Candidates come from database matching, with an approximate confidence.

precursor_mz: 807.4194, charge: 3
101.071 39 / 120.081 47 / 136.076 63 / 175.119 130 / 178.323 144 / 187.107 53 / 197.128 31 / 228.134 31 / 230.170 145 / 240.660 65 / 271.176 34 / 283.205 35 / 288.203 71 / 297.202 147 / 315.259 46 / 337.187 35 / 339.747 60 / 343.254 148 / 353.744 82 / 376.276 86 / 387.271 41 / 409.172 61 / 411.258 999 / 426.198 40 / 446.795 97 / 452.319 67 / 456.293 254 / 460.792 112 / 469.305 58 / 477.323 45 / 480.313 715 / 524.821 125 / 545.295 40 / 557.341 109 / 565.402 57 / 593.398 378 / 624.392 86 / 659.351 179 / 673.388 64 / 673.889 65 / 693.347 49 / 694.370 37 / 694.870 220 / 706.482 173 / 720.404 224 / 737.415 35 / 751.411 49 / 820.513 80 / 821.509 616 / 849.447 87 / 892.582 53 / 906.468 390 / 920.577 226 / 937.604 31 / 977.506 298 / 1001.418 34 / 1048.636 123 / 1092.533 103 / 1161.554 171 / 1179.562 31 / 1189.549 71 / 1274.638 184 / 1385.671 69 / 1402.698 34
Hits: {"[+229.1629]-LHIIDVQLSDAGEYTC[+45.9877]VLR": 0.99}
Calculated monoisotopic mass: 2419.2442 Da | Precursor mass error: -3.2 ppm | Bond coverage: 10 of 18 | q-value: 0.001 | Source protein: Titin (Ttn, A2ASS6) | Neutral mass: 2419.236 Da | Order taken from the database: L8-C16
Ions assigned: 101.071 (imm(Q)), 136.076 (imm(Y)), 175.119 (y(1)), 228.134 (internal VQ), 230.170 (cleaved tag), 240.660 (b(2)^2+), 271.176 (y(2)-NH3), 288.203 (y(2)), 297.202 (b(3)^2+), 315.259 (a(1)), 343.254 (b(1)), 353.744 (b(4)^2+), 387.271 (y(3)), 411.258 (b(5)^2+), 452.319 (a(2)), 460.792 (b(6)^2+), 480.313 (b(2)), 524.821 (b(7)^2+), 565.402 (a(3)), 593.398 (b(3)), 673.388 (b(10)-H2O^2+), 673.889 (b(10)-H2O^2+ isotope), 706.482 (b(4)), 737.415 (b(12)-H2O^2+), 821.509 (b(5)), 892.582 (a(6)), 920.577 (b(6)), 1048.636 (b(7))

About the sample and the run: Species sampled: Mus musculus. Recorded for this sample: strain: C57BL/6J; material: quadriceps muscle; extract: TiO2 phosphopeptide enrichment (acetyl-lysine flow-through); sex: male; mixed groups: young, aged, aged + Corylin, pooled reference. Digested with trypsin. The peptides were measured on Orbitrap Fusion Lumos.